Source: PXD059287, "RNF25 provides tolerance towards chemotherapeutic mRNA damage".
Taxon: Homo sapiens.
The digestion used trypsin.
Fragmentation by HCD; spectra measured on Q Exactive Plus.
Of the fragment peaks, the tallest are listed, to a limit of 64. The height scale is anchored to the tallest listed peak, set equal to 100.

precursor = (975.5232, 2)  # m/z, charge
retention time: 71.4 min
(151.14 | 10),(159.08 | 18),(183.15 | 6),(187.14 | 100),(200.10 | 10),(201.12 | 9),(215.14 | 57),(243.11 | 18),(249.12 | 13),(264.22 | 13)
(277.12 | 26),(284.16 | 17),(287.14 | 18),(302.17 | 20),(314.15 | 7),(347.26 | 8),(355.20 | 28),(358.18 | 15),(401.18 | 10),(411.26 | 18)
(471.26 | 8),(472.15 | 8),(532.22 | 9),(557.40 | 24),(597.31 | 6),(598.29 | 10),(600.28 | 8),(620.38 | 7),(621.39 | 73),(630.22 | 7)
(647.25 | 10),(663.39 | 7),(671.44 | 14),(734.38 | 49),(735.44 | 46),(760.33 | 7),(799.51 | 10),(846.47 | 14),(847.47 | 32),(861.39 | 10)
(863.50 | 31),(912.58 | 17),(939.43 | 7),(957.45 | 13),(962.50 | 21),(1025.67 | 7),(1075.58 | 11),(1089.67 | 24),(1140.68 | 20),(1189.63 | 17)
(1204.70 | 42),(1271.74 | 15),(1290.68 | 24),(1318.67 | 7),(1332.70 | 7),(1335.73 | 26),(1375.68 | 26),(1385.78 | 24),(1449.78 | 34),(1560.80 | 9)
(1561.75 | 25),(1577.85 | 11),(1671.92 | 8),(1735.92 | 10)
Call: TISAQNMDILQNPLM[Oxidation]IK[Label:2H(4)] [99%]
PTMs: oxidation on M15 and a SILAC label on K17
Calculated monoisotopic mass: 1949.0264 Da
Share of listed intensity explained: 70%
Cleavages seen: 13 of 16
Protein match: Alpha-N-acetylgalactosaminidase (NAGA, P17050)
Taxon: Homo sapiens
Stretches of unproven order: T1-I2, P13-L14
Identified fragments: 151.14 is y1, 159.08 is internal-SA, 187.14 is a2, 200.10 is internal-AQ, 201.12 is internal-IS, 215.14 is b2, 243.11 is internal-QN, 264.22 is y2, 284.16 is b3-H2O, 287.14 is internal-SAQ, 302.17 is b3, 314.15 is internal-AQN, 347.26 is y3-CH4SO, 355.20 is b4-H2O, 358.18 is internal-PLM[Oxidation], 401.18 is internal-SAQN, 411.26 is y3, 557.40 is y5-CH4SO, 597.31 is b6-H2O, 598.29 is b6-NH3, 621.39 is y5, 671.44 is y6-CH4SO, 735.44 is y6, 799.51 is y7-CH4SO, 846.47 is y7-NH3, 861.39 is b8, 863.50 is y7, 912.58 is y8-CH4SO, 957.45 is b9-NH3, 1025.67 is y9-CH4SO, 1089.67 is y9, 1204.70 is y10, 1271.74 is y11-CH4SO, 1335.73 is y11, 1385.78 is y12-CH4SO, 1449.78 is y12, 1560.80 is y13-NH3, 1577.85 is y13, 1735.92 is y15